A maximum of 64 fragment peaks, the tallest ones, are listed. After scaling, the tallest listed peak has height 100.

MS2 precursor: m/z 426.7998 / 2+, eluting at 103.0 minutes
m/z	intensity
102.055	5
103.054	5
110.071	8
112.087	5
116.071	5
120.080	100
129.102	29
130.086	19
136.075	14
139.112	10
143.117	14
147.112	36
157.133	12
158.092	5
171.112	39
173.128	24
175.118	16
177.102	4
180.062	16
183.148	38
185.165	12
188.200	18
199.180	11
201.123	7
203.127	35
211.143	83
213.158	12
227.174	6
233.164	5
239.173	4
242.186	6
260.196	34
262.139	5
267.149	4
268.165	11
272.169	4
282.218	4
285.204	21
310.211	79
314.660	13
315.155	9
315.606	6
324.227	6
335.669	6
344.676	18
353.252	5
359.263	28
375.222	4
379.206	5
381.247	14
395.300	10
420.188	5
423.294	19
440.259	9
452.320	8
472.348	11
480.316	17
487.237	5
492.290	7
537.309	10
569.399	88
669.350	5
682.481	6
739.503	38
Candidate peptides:
1. LGLPLVLK [90%]
2. LGLPIVLK [5%]
PTMs: none
Monoisotopic mass: 851.5844 Da
Error: +0.7 ppm
Explained intensity: 45%
Measured neutral mass: 851.585 Da
Stretches of unproven order: none
Annotated peaks, taking the likeliest candidate:
102.055	5	none
103.054	5	none
110.071	8	none
112.087	5	none
116.071	5	none
120.080	100	none
129.102	29	y1-18
130.086	19	y1-17
136.075	14	none
139.112	10	none
143.117	14	a2
147.112	36	y1
157.133	12	none
158.092	5	none
171.112	39	b2
173.128	24	none
175.118	16	none
177.102	4	none
180.062	16	none
183.148	38	none
185.165	12	none
188.200	18	none
199.180	11	none
201.123	7	none
203.127	35	none
211.143	83	none
213.158	12	none
227.174	6	none
233.164	5	none
239.173	4	none
242.186	6	y2-18
260.196	34	y2
262.139	5	none
267.149	4	none
268.165	11	int. GLP
272.169	4	none
282.218	4	none
285.204	21	y5^2
310.211	79	int. PLV
314.660	13	none
315.155	9	none
315.606	6	none
324.227	6	int. LPL
335.669	6	none
344.676	18	none
353.252	5	a4
359.263	28	y3
375.222	4	none
379.206	5	none
381.247	14	b4
395.300	10	none
420.188	5	none
423.294	19	int. LPLV
440.259	9	none
452.320	8	none
472.348	11	y4
480.316	17	none
487.237	5	none
492.290	7	none
537.309	10	none
569.399	88	y5
669.350	5	none
682.481	6	y6
739.503	38	y7

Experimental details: Proteins were cut into peptides with trypsin. MS2 spectra: HCD, acquired on Q Exactive.